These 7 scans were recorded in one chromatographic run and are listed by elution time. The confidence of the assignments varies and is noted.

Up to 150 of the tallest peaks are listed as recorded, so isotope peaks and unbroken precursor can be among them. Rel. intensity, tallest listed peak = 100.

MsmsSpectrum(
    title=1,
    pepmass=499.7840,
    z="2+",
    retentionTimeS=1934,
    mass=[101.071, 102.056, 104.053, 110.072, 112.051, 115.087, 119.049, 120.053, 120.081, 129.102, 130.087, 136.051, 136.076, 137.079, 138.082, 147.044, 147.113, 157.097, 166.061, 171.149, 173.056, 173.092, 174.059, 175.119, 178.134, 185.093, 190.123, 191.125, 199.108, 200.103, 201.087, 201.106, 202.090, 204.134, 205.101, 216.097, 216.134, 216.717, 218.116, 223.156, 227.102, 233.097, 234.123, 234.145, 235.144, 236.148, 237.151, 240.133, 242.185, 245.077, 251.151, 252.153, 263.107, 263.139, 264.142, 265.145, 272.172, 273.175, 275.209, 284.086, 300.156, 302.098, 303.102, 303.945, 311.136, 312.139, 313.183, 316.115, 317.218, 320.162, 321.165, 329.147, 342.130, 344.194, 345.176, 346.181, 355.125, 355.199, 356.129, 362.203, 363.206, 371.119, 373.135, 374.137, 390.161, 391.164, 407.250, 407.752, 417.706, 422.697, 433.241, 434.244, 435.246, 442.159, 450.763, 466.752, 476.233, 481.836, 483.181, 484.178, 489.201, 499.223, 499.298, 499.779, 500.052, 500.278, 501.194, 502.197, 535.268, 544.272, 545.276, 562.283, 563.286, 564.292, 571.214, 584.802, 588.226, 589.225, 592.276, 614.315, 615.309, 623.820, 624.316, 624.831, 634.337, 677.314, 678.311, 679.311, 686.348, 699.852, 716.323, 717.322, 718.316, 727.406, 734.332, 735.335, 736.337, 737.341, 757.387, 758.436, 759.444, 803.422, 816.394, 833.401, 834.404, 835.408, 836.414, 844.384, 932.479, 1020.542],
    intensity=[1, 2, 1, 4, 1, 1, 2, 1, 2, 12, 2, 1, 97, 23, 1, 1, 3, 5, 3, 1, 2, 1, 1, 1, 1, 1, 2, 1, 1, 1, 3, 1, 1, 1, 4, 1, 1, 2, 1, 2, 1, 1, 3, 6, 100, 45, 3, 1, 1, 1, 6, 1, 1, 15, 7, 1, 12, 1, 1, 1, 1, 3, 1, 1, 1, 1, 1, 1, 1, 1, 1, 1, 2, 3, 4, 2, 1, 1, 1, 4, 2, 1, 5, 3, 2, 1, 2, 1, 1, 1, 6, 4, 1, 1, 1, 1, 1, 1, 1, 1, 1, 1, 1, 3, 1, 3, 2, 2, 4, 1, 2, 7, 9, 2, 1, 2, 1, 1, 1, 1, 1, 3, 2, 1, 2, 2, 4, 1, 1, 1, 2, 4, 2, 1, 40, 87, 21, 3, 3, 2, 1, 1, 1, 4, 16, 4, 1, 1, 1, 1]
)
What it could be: {"IKAAVEDPR": "45%", "something unlisted": "55%"}
Measured neutral mass: 997.553 Da
Explained peaks:
- 272.172: y2
- 757.387: y7
- 102.056: immonium E
- 727.406: b7
- 175.119: y1
- 242.185: b2
- 273.175: y2 13C
- 686.348: y6
- 615.309: y5
- 355.199: b7-H2O++

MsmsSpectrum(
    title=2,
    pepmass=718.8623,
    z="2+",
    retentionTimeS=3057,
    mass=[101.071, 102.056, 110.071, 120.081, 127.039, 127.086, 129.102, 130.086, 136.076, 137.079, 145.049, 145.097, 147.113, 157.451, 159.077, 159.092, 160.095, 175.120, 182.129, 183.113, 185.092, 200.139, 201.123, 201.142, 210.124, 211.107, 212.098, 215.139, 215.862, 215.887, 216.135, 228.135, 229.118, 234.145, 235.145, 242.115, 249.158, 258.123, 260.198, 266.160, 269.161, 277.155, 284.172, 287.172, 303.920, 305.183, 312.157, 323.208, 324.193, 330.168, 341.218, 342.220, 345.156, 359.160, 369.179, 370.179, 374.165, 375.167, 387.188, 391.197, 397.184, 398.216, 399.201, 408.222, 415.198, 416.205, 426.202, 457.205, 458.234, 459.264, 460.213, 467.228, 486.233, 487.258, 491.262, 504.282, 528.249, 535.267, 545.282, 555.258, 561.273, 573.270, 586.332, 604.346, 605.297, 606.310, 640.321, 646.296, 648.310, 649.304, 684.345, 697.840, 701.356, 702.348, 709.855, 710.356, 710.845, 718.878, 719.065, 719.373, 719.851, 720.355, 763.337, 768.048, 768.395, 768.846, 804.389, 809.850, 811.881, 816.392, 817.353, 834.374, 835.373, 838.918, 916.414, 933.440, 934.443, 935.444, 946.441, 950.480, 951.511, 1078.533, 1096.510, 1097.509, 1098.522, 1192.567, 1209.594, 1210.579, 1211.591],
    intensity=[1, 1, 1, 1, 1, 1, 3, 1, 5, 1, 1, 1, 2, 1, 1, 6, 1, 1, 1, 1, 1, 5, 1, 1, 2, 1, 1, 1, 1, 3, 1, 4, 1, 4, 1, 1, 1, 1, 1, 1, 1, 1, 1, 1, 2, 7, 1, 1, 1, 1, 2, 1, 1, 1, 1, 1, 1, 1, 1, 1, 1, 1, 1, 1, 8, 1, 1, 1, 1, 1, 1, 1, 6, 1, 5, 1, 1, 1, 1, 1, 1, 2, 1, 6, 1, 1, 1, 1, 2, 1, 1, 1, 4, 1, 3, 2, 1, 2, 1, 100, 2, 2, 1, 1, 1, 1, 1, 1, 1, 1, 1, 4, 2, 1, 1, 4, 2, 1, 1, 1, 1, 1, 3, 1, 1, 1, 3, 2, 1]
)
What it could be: {"QVLYVADSYNHK": "99%"}
Share of listed intensity explained: 24% | Protein match: NHL repeat-containing protein 2 (Nhlrc2, Q8BZW8) | Measured neutral mass: 1435.710 Da
Explained peaks:
- 136.076: immonium Y
- 200.139: a2
- 228.135: b2
- 834.374: y7
- 933.440: y8
- 1209.594: y10
- 709.855: precursor-H2O++
- 129.102: y1-H2O
- 1096.510: y9
- 710.356: precursor-H2O++ 13C
- 835.373: y7 13C
- 934.443: y8 13C
- 341.218: b3
- 648.310: y5
- 147.113: y1
- 210.124: b2-H2O
- 110.071: immonium H
- 1097.509: y9 13C
- 323.208: b3-H2O
- 324.193: b3-NH3
- 487.258: b4-NH3
- 763.337: y6
- 284.172: y2
- 101.071: a1
- 398.216: y3
- 504.282: b4
- 916.414: y8-NH3
- 467.228: y8++
- 211.107: b2-NH3
- 201.142: a2 13C
- 817.353: y7-NH3
- 1098.522: y9 13C2
- 1192.567: y10-NH3
- 605.297: y10++
- 266.160: y2-H2O
- 342.220: b3 13C
- 561.273: y4
- 130.086: y1-NH3
- 935.444: y8 13C2
- 137.079: immonium Y 13C

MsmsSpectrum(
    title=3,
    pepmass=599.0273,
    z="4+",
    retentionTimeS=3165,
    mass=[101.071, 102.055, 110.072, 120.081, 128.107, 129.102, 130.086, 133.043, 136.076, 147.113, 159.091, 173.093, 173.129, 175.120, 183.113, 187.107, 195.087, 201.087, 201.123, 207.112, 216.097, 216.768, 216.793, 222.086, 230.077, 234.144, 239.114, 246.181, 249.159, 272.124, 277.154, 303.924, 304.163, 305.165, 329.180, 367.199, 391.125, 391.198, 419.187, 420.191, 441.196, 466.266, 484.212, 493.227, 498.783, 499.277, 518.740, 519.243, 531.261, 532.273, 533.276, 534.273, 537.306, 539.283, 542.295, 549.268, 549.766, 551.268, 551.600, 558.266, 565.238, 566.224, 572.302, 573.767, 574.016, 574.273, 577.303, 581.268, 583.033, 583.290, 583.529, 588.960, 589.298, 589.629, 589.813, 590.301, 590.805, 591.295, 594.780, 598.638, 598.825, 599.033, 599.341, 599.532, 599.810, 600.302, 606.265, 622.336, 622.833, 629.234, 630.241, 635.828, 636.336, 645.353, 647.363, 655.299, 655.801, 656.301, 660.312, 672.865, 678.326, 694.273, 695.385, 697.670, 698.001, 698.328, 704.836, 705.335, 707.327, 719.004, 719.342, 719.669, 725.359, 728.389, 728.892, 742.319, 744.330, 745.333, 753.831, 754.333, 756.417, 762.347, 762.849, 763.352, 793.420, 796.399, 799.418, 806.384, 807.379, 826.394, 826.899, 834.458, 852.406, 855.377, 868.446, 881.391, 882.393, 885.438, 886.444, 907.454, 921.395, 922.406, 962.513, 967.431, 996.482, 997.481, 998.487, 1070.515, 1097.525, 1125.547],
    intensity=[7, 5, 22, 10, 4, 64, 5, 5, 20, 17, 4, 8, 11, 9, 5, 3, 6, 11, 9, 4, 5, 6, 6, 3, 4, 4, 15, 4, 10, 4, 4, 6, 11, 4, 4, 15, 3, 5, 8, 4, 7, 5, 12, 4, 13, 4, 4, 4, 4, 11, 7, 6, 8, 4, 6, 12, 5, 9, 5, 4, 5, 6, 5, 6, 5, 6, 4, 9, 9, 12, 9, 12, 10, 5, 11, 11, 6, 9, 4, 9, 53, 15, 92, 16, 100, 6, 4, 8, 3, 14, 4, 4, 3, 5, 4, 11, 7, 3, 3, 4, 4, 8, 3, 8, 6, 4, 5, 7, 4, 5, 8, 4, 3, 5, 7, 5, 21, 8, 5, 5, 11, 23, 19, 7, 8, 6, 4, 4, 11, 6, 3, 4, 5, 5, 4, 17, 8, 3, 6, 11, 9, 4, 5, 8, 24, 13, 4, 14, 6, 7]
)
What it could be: {"THM[Oxidation]QDLKDVTNNVHYENYR": "99%"}
Share of listed intensity explained: 28% | Protein match: Septin-7 (Septin7, O55131) | Measured neutral mass: 2392.080 Da
Explained peaks:
- 762.347: y12++
- 110.072: immonium H
- 744.330: y5
- 136.076: immonium Y
- 762.849: y12++ 13C
- 881.391: y6
- 239.114: b2
- 599.033: precursor++++
- 629.234: b5
- 588.960: y14+++
- 655.299: y10++
- 589.298: y14+++ 13C
- 551.268: y13+++
- 175.120: y1
- 581.268: y4
- 583.033: precursor-CH4SO++++
- 719.342: y17+++ 13C
- 967.431: b8-H2O
- 882.393: y6 13C
- 745.333: y5 13C
- 441.196: y6++
- 655.801: y10++ 13C
- 763.352: y12++ 13C2
- 705.335: y11++ 13C
- 101.071: immonium Q
- 573.767: y18++++
- 826.394: y13++
- 742.319: b6
- 719.004: y17+++
- 754.333: y12-NH3++ 13C
- 589.629: y14+++ 13C2
- 551.600: y13+++ 13C
- 102.055: immonium E
- 565.238: b5-CH4SO
- 753.831: y12-NH3++
- 852.406: b7-H2O
- 704.836: y11++
- 574.016: y18++++ 13C
- 707.327: b12++
- 493.227: b8++
- 594.780: precursor-NH3++++
- 630.241: b5 13C
- 826.899: y13++ 13C
- 656.301: y10++ 13C2

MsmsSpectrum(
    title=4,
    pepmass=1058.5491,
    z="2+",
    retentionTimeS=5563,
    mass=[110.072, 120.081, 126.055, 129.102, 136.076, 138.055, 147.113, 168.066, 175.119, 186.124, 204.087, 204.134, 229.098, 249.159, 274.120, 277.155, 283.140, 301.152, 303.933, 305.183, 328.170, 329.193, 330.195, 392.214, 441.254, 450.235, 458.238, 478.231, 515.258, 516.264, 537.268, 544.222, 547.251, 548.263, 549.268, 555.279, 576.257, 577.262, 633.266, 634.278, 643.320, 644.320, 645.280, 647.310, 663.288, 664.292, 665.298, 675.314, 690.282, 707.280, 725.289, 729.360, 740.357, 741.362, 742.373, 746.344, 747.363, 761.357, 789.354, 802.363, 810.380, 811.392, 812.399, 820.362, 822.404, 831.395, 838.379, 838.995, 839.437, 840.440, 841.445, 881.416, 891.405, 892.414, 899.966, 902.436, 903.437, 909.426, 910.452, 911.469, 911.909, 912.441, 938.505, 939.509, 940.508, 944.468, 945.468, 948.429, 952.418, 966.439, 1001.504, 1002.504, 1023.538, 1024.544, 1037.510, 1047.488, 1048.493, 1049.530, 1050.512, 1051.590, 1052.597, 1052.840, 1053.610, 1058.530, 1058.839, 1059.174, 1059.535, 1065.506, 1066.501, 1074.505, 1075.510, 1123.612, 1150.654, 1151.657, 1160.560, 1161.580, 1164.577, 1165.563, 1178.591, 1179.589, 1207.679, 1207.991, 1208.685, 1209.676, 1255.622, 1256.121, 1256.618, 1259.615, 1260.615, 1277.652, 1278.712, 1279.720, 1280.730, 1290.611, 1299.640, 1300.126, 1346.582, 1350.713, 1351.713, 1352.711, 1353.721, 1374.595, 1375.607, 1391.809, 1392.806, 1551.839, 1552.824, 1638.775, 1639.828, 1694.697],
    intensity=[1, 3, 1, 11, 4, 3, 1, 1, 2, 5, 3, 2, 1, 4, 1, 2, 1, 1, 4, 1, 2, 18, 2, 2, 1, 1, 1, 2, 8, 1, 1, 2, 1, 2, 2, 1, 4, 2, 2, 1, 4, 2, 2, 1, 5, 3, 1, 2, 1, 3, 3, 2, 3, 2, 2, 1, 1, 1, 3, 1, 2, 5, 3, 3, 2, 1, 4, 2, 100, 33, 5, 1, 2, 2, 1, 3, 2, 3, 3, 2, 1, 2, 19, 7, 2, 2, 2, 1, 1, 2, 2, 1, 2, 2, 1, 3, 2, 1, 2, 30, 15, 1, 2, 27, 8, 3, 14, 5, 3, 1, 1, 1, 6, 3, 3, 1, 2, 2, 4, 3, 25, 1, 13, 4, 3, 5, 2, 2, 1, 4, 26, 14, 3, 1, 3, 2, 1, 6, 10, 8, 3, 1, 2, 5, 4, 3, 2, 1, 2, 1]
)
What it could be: {"YLGGSSC[Carbamidomethyl]IAGVLVPVQGEPGR": "99%"}
Share of listed intensity explained: 62% | Protein match: Epiplakin (Eppk1, Q8R0W0) | Measured neutral mass: 2115.084 Da
Explained peaks:
- 839.437: y8
- 840.440: y8 13C
- 1051.590: y10
- 1278.712: y13
- 1207.679: y12
- 938.505: y9
- 329.193: y3
- 1052.597: y10 13C
- 1279.720: y13 13C
- 1208.685: y12 13C
- 515.258: y5
- 939.509: y9 13C
- 1150.654: y11
- 841.445: y8 13C2
- 1065.506: b11
- 1391.809: y14
- 1178.591: b12
- 136.076: immonium Y
- 1277.652: b13
- 643.320: y6
- 249.159: a2
- 838.379: b8
- 1392.806: y14 13C
- 1066.501: b11 13C
- 1280.730: y13 13C2
- 909.426: b9
- 1551.839: y15
- 725.289: b7
- 820.362: b8-H2O
- 1151.657: y11 13C
- 1047.488: b11-H2O
- 1179.589: b12 13C
- 707.280: b7-H2O
- 911.469: y19-H2O++
- 810.380: a8
- 175.119: y1
- 966.439: b10
- 1048.493: b11-H2O 13C
- 940.508: y9 13C2
- 822.404: y8-NH3
- 277.155: b2
- 644.320: y6 13C
- 892.414: b9-H2O 13C
- 478.231: b5
- 891.405: b9-H2O
- 330.195: y3 13C
- 450.235: a5
- 1037.510: a11
- 948.429: b10-H2O
- 458.238: y4
- 547.251: b6-H2O
- 516.264: y5 13C
- 881.416: a9
- 1049.530: precursor-H2O++

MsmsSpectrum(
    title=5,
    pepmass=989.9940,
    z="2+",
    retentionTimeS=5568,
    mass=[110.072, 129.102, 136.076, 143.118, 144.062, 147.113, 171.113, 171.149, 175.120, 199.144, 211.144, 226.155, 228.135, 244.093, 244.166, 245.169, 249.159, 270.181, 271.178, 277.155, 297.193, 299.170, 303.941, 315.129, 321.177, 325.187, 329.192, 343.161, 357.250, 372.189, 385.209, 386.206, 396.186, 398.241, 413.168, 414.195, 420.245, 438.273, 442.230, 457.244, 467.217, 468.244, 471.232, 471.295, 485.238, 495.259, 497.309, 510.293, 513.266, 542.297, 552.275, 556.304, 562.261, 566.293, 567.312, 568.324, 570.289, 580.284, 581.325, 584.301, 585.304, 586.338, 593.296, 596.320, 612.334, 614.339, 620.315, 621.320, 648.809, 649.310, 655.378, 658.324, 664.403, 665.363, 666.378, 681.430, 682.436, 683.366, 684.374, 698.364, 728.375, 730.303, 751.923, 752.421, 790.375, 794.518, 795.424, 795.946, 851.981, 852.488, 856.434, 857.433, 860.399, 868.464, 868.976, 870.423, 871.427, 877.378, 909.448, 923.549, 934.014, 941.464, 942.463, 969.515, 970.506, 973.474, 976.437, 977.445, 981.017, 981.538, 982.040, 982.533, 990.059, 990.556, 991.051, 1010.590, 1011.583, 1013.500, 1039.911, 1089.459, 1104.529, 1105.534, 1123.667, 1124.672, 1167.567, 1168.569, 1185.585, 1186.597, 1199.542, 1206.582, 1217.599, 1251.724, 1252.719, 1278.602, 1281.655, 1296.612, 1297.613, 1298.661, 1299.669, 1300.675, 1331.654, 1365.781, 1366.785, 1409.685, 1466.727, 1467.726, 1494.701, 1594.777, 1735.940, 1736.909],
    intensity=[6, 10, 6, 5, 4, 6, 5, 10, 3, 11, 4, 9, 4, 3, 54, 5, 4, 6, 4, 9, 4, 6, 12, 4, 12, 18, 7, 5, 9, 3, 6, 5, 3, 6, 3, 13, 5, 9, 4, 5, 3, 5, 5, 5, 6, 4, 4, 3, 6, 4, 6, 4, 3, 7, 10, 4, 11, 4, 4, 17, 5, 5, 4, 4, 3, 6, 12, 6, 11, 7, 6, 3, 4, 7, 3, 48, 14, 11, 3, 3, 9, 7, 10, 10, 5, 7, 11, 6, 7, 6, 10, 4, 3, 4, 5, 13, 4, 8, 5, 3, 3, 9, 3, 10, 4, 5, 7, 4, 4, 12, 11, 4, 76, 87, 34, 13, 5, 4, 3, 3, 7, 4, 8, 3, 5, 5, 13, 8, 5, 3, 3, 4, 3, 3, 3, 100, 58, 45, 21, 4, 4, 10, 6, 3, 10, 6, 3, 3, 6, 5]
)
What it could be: {"SGLNIYNLYAPC[Carbamidomethyl]AGGVPGR": "90%"}
Share of listed intensity explained: 7% | Protein match: Lysosomal protective protein (Ctsa, P16675) | Measured neutral mass: 1977.973 Da
Explained peaks:
- 870.423: y9
- 941.464: y10
- 1104.529: y11
- 329.192: y3
- 136.076: immonium Y
- 471.232: y10++
- 909.448: y17-NH3++
- 468.244: b5-NH3
- 871.427: y9 13C
- 596.320: y7-NH3
- 1105.534: y11 13C
- 542.297: y6
- 1331.654: y13
- 175.120: y1
- 1217.599: y12
- 372.189: b4
- 1494.701: b14
- 942.463: y10 13C

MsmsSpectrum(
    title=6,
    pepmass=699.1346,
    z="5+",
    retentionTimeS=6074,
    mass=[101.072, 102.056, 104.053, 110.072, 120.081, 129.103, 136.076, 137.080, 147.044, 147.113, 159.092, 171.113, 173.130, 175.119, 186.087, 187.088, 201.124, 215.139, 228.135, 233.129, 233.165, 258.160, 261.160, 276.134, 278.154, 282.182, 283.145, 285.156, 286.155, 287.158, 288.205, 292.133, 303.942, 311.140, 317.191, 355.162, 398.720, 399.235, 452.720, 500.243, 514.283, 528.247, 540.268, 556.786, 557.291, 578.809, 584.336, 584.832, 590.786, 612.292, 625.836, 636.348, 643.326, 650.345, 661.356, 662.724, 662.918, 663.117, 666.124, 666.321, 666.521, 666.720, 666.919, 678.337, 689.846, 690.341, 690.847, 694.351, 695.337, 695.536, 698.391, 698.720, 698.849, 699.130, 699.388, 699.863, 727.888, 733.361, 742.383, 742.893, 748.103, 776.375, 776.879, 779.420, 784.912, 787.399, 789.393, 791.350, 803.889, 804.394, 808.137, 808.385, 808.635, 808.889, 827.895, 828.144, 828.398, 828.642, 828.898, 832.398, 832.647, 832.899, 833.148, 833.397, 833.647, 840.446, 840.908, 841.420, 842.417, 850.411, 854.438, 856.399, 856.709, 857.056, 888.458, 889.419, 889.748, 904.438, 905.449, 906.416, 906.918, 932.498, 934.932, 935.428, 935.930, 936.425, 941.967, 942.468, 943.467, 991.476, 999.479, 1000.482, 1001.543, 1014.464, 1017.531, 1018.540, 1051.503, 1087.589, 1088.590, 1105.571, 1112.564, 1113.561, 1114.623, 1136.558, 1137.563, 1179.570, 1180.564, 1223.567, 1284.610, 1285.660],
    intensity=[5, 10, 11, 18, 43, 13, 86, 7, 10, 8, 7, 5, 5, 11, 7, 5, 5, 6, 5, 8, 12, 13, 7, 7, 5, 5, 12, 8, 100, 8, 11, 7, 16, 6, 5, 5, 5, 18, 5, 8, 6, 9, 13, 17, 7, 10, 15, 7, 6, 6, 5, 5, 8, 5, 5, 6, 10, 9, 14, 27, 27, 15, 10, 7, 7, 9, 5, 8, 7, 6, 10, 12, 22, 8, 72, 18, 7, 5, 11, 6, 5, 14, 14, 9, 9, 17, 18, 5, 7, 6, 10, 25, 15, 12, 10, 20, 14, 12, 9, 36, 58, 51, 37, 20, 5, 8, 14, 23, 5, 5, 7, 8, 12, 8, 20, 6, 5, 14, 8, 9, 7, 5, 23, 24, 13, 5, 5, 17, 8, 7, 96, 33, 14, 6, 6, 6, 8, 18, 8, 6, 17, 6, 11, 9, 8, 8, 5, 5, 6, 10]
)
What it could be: {"FRC[Carbamidomethyl]PETLFQPSFIGMESAGIHETTYNSIMK": "90%"}
Share of listed intensity explained: 27% | Measured neutral mass: 3490.637 Da
Explained peaks:
- 136.076: immonium Y
- 832.899: b14-NH3++ 13C
- 120.081: immonium F
- 832.398: b14-NH3++
- 935.428: y17++ 13C
- 934.932: y17++
- 833.397: b14-NH3++ 13C2
- 110.072: immonium H
- 840.908: b14++
- 776.375: y14++
- 776.879: y14++ 13C
- 904.438: b7
- 935.930: y17++ 13C2
- 129.103: y1-H2O
- 104.053: immonium M
- 102.056: immonium E
- 906.416: y16++
- 1179.570: b9
- 147.113: y1
- 905.449: b7 13C
- 1051.503: b8
- 137.080: immonium Y 13C
- 906.918: y16++ 13C
- 803.889: b13-NH3++
- 991.476: y18++
- 1014.464: b17++
- 695.536: precursor-H2O^5
- 612.292: y10++
- 804.394: b13-NH3++ 13C
- 791.350: b6
- 278.154: y2
- 936.425: y17++ 13C3
- 1180.564: b9 13C
- 1223.567: y10
- 101.072: immonium Q
- 452.720: b7++

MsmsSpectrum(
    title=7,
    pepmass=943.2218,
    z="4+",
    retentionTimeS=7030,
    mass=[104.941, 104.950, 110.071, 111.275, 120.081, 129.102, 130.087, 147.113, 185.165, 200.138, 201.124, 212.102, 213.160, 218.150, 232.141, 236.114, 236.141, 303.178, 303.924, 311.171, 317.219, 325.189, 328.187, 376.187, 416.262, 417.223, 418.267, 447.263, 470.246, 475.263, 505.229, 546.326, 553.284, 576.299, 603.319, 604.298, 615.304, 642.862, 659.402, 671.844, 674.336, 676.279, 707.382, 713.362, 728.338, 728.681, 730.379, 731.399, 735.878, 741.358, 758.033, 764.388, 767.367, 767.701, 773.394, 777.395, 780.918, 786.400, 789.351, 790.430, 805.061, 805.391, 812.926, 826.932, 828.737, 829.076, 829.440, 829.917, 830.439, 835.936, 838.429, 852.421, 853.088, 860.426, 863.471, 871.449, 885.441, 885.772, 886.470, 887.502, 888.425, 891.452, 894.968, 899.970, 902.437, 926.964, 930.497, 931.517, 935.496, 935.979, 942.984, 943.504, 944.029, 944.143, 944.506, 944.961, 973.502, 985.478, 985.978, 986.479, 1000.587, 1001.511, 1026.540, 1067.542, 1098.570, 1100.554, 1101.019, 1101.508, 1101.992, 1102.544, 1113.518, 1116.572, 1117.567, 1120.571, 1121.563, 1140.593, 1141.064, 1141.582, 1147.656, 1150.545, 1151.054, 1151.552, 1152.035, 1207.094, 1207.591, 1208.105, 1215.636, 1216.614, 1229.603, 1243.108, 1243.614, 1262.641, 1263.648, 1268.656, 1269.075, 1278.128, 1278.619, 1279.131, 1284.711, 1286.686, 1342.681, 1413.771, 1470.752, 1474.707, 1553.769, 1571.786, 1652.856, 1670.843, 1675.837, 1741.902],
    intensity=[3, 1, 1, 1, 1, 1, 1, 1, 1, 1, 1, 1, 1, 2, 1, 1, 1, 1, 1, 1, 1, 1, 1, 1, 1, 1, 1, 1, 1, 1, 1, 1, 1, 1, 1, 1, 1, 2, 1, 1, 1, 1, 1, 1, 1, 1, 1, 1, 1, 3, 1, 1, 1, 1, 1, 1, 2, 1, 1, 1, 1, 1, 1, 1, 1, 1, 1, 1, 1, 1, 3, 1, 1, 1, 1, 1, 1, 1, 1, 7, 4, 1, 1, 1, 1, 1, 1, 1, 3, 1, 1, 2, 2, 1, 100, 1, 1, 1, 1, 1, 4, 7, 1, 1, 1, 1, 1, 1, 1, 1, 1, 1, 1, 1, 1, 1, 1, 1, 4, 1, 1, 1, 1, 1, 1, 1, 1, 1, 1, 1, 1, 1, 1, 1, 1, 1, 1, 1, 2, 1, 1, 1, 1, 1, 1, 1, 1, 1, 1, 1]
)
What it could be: {"KMKPEFESAAEVLHGDAESSGVLAAVDATVNEALAGR": "90%"}
Share of listed intensity explained: 8% | Protein match: Protein disulfide-isomerase A5 (Pdia5, Q921X9) | Measured neutral mass: 3768.858 Da
Explained peaks:
- 713.362: y7-NH3
- 1151.054: b22++ 13C
- 1116.572: y11
- 1150.545: b22++
- 120.081: immonium F
- 829.440: y8
- 730.379: y7
- 828.737: b24+++
- 1117.567: y11 13C
- 1151.552: b22++ 13C2
- 930.497: y9
- 1278.619: b25++ 13C
- 1101.019: b21++
- 1215.636: y12
- 303.178: y3
- 805.061: b23+++
- 1207.591: b23++ 13C
- 829.076: b24+++ 13C
- 1102.544: b10-NH3
- 986.479: b18++ 13C2
- 1286.686: y13
- 110.071: immonium H
- 1278.128: b25++
- 1279.131: b25++ 13C2
- 805.391: b23+++ 13C
- 232.141: y2
- 416.262: y4
- 1207.094: b23++
- 767.701: b22+++ 13C
- 985.978: b18++ 13C
- 1098.570: y11-H2O
- 1268.656: y13-H2O
- 985.478: b18++
- 130.087: b3+++
- 830.439: y8 13C
- 885.441: b16++
- 674.336: b12++
- 852.421: b25+++
- 767.367: b22+++

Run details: The biological source of the sample is Mus musculus. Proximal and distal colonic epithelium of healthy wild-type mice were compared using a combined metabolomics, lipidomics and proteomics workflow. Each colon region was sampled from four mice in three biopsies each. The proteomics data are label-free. Experimental condition: genotype: wild type; health: healthy. Proteins were proteolysed with trypsin. Fragmentation: HCD; instrument: Q Exactive HF-X.